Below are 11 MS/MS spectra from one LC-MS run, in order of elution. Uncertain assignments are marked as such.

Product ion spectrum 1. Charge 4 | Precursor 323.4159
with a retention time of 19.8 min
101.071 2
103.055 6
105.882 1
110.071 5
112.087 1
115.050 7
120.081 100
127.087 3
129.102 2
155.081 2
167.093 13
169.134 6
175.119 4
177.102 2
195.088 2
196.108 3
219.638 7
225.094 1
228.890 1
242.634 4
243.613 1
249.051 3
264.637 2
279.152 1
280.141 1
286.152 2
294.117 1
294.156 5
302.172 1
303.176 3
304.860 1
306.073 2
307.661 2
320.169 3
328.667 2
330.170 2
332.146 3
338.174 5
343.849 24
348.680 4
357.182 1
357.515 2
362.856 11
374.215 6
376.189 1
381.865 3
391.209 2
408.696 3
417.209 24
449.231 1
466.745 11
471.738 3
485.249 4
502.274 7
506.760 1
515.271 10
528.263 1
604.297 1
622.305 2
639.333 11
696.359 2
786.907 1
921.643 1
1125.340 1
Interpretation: FGGPVH[Carbamidomethyl]HQAQR, probability 70%; alternatively something else, probability 30%
Peak annotations: 101.07: immonium Q | 110.07: immonium H | 112.09: immonium R-NH3 | 115.05: int(GG) | 120.08: immonium F | 127.09: int(GP-CO) | 155.08: int(GP) | 175.12: y1 | 177.10: a2 | 286.15: y2-NH3 | 294.16: int(VH[Carbamidomethyl]) | 303.18: y2 | 320.17: y5 2+ | 332.15: int(H[Carbamidomethyl]H) | 343.85: y8 3+ | 362.86: y9 3+ | 374.22: y3 | 381.87: y10 3+ | 391.21: int(PVH[Carbamidomethyl]) | 408.70: y6-NH3 2+ | 417.21: y6 2+ | 466.75: y7 2+ | 485.25: y4-NH3 | 502.27: y4 | 506.76: y8-NH3 2+ | 515.27: y8 2+ | 622.31: y5-NH3 | 639.33: y5

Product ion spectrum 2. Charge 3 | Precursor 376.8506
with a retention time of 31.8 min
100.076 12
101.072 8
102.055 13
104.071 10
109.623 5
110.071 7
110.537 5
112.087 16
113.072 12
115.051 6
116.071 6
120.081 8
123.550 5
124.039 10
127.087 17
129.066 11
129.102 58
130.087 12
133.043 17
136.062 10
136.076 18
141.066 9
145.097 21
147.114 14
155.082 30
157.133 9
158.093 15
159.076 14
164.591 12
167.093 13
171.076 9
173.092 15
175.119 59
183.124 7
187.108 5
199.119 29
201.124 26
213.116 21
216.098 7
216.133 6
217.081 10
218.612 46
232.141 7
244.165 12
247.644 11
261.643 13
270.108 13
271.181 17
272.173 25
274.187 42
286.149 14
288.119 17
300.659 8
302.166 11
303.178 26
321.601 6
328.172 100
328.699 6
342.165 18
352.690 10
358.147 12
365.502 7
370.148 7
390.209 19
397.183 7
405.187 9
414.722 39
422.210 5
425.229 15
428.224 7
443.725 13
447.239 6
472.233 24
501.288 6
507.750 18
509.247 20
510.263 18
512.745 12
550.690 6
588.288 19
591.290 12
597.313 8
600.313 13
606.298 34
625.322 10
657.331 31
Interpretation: NADD[Carbamidomethyl]DRIPR, probability 35%; alternatively NADDD[Carbamidomethyl]RIPR, probability 5%; alternatively something else, probability 60%
Peak annotations (first sequence): 112.09: immonium R-NH3 | 158.09: a2 | 175.12: y1 | 271.18: y4 2+ | 272.17: y2 | 328.70: y5 2+ | 414.72: y6 2+ | 472.23: y7 2+ | 507.75: y8 2+

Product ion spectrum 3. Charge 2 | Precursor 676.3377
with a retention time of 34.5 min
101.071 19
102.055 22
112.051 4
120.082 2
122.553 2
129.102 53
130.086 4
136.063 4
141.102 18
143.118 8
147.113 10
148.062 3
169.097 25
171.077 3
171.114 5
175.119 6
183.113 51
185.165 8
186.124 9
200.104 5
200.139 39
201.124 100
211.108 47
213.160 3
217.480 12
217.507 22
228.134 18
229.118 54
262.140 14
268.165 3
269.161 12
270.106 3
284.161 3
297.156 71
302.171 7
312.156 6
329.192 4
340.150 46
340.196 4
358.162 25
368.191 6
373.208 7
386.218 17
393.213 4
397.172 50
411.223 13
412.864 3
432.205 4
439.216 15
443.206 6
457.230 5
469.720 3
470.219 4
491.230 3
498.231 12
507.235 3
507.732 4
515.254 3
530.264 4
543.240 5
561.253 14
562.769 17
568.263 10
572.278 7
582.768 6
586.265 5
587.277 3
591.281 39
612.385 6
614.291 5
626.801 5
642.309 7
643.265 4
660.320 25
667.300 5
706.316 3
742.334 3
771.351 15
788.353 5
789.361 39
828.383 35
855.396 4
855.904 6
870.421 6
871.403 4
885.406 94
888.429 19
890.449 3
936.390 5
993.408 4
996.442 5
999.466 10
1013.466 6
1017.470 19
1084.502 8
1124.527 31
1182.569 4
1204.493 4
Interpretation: VAPAQPSEE[Carbamidomethyl]GPGR, probability 25%; alternatively VAPAQPSE[Carbamidomethyl]EGPGR, probability 15%; alternatively something else, probability 60%
Peak annotations (first sequence): 101.07: immonium Q | 102.06: immonium E | 143.12: a2 | 171.11: b2 | 175.12: y1 | 268.17: b3 | 329.19: y3 | 386.22: y4 | 443.21: y8 2+ | 498.23: y9-H2O 2+ | 507.24: y9 2+ | 507.73: y9 2+ isotope | 572.28: y5 | 582.77: y11-NH3 2+ | 591.28: y11 2+ | 626.80: y12 2+ | 788.35: y7 | 885.41: y8 | 996.44: y9-NH3 | 1013.47: y9 | 1084.50: y10

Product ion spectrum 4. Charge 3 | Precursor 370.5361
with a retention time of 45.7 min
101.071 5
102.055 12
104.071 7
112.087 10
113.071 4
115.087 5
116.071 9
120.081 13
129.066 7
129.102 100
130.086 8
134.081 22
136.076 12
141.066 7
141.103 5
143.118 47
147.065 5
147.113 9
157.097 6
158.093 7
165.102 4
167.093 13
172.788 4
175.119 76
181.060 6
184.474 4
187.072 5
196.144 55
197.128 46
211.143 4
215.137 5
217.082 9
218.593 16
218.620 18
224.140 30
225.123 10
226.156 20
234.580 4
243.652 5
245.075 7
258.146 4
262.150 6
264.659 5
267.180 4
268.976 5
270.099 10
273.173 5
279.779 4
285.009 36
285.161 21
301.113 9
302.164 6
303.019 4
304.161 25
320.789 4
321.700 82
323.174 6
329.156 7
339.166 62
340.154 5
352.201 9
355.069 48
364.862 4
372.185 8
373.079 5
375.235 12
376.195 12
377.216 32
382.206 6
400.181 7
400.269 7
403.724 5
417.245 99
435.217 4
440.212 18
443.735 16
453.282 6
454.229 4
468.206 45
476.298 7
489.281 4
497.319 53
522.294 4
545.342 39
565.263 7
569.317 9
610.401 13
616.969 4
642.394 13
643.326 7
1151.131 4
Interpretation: QLDE[Dehydrated]PKLER, probability 85%; alternatively something else, probability 15%
Mods: dehydration on E4
Organism: Homo sapiens
Peak annotations: 101.07: a1 | 102.06: immonium E | 112.09: immonium R-NH3 | 158.09: y1-NH3 | 175.12: y1 | 224.14: b2-H2O | 225.12: b2-NH3 | 264.66: y4-NH3 2+ | 273.17: y4 2+ | 304.16: y2 | 321.70: y5 2+ | 339.17: b3-H2O | 340.15: b3-NH3 | 364.86: precursor-NH3 3+ | 377.22: y6 2+ | 403.72: b7 2+ | 417.25: y3 | 440.21: a4 | 468.21: b4 | 545.34: y4 | 565.26: b5 | 642.39: y5

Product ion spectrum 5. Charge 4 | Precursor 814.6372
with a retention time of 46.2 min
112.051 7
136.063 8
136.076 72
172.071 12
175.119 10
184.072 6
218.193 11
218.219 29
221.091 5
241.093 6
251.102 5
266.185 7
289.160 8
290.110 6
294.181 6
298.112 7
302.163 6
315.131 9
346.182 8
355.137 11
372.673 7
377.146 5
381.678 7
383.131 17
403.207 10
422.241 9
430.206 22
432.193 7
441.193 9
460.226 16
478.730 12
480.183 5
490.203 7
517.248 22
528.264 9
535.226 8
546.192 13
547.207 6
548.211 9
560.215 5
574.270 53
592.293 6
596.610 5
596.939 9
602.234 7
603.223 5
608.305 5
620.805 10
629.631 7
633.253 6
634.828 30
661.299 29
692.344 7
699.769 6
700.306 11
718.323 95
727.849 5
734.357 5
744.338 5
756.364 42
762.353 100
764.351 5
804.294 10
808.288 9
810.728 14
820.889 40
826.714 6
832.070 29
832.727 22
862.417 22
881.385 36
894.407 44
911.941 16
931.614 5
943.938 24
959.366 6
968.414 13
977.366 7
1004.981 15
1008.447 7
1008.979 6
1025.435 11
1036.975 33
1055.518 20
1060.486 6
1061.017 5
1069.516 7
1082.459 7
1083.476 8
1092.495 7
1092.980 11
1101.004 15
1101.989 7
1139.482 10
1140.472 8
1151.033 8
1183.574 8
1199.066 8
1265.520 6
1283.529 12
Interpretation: RP[Oxidation]QYSNPPVQGEVM[Oxidation]EGADNQGAGEQGRPVR, probability 35%; alternatively something else, probability 65%
Peak annotations: 136.08: immonium Y | 175.12: y1 | 251.10: int(YS) | 294.18: int(PPV) | 315.13: int(QGE) | 372.67: b6-H2O 2+ | 381.68: b6 2+ | 422.24: int(PPVQ) | 430.21: b7 2+ | 478.73: b8 2+ | 528.26: b9 2+ | 592.29: b10 2+ | 596.61: y17 3+ | 596.94: y17 3+ isotope | 608.31: int(PPVQGE) | 620.81: b11 2+ | 629.63: y18 3+ | 634.83: y12 2+ | 692.34: y13 2+ | 727.85: y14 2+ | 734.36: a6 | 744.34: b6-H2O | 756.36: y15 2+ | 762.35: b6 | 820.89: y16 2+ | 832.07: y24 3+ | 894.41: y17 2+ | 911.94: y18-CH4SO 2+ | 943.94: y18 2+ | 1008.45: y19 2+ | 1036.98: y20 2+ | 1055.52: b9 | 1092.50: y21-NH3 2+ | 1101.00: y21 2+ | 1183.57: b10 | 1199.07: y23 2+

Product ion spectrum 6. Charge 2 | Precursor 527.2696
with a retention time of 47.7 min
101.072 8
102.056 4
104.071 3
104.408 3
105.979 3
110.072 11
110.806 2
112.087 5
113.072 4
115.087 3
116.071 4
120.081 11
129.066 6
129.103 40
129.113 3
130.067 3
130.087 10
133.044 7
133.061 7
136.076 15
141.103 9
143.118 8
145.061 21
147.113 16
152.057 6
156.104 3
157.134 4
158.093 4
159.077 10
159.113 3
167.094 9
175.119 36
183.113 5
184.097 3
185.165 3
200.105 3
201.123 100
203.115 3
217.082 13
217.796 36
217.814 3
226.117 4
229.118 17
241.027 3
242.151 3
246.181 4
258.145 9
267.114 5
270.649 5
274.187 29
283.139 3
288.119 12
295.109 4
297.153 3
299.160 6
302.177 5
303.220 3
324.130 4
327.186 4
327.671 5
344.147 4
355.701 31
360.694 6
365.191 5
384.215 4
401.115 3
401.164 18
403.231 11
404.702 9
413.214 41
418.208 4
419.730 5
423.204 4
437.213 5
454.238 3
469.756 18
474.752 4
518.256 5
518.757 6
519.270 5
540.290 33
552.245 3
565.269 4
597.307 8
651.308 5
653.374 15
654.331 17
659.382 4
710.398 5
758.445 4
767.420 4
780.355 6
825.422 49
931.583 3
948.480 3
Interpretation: DID[Carbamidomethyl]IHEVR, probability 60%; alternatively DIDIH[Carbamidomethyl]EVR, probability 10%; alternatively something else, probability 30%
Peak annotations (first sequence): 102.06: immonium E | 110.07: immonium H | 112.09: immonium R-NH3 | 129.11: immonium R | 158.09: y1-NH3 | 175.12: y1 | 201.12: a2 | 229.12: b2 | 270.65: y4 2+ | 274.19: y2 | 327.19: y5 2+ | 401.16: b3 | 403.23: y3 | 404.70: y6-NH3 2+ | 413.21: y6 2+ | 469.76: y7 2+ | 518.76: precursor-NH3 2+ | 540.29: y4 | 552.25: int(D[Carbamidomethyl]IHE) | 651.31: b5 | 653.37: y5 | 780.36: b6 | 825.42: y6

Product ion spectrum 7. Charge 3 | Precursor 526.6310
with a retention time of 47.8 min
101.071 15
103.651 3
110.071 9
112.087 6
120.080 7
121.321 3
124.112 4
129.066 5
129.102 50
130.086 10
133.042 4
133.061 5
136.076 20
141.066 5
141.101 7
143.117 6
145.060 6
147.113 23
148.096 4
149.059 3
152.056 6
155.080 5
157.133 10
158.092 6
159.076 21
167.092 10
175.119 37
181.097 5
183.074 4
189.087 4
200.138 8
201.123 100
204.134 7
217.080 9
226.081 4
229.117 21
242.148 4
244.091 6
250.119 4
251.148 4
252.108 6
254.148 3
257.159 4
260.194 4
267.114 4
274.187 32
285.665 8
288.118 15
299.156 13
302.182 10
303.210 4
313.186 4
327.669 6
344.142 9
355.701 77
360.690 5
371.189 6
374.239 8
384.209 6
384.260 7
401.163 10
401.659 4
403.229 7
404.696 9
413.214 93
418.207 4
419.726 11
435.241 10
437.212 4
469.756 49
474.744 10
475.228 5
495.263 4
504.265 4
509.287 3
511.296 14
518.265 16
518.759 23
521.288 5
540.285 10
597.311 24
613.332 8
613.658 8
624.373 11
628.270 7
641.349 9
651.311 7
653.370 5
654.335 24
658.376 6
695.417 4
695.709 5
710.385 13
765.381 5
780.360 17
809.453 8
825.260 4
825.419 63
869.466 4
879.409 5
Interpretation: KAALE[Carbamidomethyl]AQNALHNIK, probability 40%; alternatively something else, probability 60%
Peak annotations: 101.07: immonium Q | 110.07: immonium H | 129.10: y1-H2O | 130.09: y1-NH3 | 147.11: y1 | 200.14: b2 | 254.15: b3-NH3 | 260.19: y2 | 285.67: b5 2+ | 374.24: y3 | 384.26: b4 | 511.30: y4 | 624.37: y5 | 641.35: b6 | 695.42: y6 | 809.45: y7

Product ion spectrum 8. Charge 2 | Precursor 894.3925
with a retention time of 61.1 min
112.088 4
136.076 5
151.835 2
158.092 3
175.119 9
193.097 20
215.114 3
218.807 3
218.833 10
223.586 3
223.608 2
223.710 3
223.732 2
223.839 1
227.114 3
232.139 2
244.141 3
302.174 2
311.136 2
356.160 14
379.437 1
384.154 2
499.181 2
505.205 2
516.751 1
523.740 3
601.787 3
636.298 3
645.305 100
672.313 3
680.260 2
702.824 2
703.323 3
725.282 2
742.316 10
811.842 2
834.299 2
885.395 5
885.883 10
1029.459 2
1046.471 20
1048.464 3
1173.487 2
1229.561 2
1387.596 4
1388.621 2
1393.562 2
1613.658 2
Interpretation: [Carbamidomethyl]-YYDSRPGGYGYGYGR, probability 65%; alternatively something else, probability 35%
Peak annotations: 112.09: immonium R-NH3 | 136.08: immonium Y | 158.09: y1-NH3 | 175.12: y1 | 193.10: a1 | 215.11: y2-NH3 | 232.14: y2 | 244.14: int(SR) | 356.16: a2 | 384.15: b2 | 499.18: b3 | 523.74: y10 2+ | 601.79: y11 2+ | 636.30: y12-H2O 2+ | 645.31: y12 2+ | 672.31: y6 | 702.82: y13 2+ | 725.28: b5-NH3 | 742.32: b5 | 885.40: precursor-H2O 2+ | 885.88: precursor-NH3 2+ | 1029.46: y10-NH3 | 1046.47: y10 | 1173.49: b10 | 1387.60: y13-NH3 | 1393.56: b12 | 1613.66: b14

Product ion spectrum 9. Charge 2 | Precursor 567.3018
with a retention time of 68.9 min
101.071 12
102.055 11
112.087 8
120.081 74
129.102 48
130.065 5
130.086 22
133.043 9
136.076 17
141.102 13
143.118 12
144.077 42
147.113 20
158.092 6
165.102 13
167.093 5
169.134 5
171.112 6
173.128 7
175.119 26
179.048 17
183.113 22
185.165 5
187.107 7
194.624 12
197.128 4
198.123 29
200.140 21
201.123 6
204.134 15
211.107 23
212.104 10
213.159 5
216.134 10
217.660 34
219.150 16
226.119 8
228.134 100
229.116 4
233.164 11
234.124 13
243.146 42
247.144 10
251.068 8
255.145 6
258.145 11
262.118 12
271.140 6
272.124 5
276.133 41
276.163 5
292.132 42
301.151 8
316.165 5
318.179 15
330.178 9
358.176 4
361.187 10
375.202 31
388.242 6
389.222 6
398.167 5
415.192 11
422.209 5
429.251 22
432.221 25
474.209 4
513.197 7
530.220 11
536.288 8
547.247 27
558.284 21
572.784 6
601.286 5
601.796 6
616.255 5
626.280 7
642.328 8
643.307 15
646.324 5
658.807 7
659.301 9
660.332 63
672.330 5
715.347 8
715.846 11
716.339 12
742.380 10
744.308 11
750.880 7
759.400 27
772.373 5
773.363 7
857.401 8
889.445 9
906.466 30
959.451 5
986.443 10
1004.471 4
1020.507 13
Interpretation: unknown

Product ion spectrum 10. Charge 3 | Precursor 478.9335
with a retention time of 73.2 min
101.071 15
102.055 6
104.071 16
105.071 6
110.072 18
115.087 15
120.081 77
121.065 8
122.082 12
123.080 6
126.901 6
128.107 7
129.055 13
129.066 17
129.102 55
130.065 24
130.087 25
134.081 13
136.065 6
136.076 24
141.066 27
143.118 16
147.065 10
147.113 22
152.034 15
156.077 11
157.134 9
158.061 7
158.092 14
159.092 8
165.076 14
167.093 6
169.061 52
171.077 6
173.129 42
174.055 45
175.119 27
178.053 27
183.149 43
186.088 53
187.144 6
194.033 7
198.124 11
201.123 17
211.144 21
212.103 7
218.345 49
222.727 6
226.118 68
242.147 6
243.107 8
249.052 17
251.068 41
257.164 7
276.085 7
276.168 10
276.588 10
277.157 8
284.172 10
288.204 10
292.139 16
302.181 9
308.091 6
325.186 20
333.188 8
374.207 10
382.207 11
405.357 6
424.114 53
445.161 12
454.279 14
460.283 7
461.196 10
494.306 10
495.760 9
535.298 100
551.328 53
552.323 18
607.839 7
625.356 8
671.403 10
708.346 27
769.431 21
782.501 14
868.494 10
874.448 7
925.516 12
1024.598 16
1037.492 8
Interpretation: ANPQVGVAFPH[Carbamidomethyl]IK, probability 75%; alternatively something else, probability 25%
Peak annotations: 101.07: immonium Q | 110.07: immonium H | 120.08: immonium F | 129.10: y1-H2O | 130.09: y1-NH3 | 147.11: y1 | 158.09: a2 | 169.06: b2-NH3 | 186.09: b2 | 276.17: y4 2+ | 325.19: int(PQV) | 382.21: int(PQVG) | 454.28: y3 | 551.33: y4 | 625.36: y11 2+ | 769.43: y6 | 868.49: y7 | 925.52: y8 | 1024.60: y9

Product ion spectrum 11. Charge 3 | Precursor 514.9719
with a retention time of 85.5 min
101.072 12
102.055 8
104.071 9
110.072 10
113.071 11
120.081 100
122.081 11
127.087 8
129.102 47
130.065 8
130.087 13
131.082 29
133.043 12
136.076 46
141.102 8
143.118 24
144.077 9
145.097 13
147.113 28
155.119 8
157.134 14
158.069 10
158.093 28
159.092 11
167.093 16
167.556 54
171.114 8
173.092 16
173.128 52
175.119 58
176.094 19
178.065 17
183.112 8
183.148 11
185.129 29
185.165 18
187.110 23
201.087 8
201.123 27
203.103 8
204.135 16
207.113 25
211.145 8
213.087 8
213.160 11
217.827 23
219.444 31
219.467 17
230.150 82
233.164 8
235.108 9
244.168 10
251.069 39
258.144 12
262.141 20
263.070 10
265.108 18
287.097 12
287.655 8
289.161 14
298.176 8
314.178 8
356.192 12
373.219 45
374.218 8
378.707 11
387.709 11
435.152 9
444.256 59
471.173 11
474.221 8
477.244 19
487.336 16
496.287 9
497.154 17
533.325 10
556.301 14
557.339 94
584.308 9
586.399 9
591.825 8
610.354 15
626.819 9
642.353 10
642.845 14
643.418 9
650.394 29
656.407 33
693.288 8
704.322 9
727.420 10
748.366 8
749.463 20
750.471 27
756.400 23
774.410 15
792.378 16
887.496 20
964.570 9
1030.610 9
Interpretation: unknown

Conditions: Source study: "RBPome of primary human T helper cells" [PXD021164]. Sample: Homo sapiens. Recorded for this sample: material: CD4+ T helper cells (TH0 culture); treatment: UV crosslinking; extract: oligo-dT RNA interactome capture eluate, RNase treated. Digest: trypsin. The mass spectrometer used was Q Exactive HF, with HCD as the fragmentation method.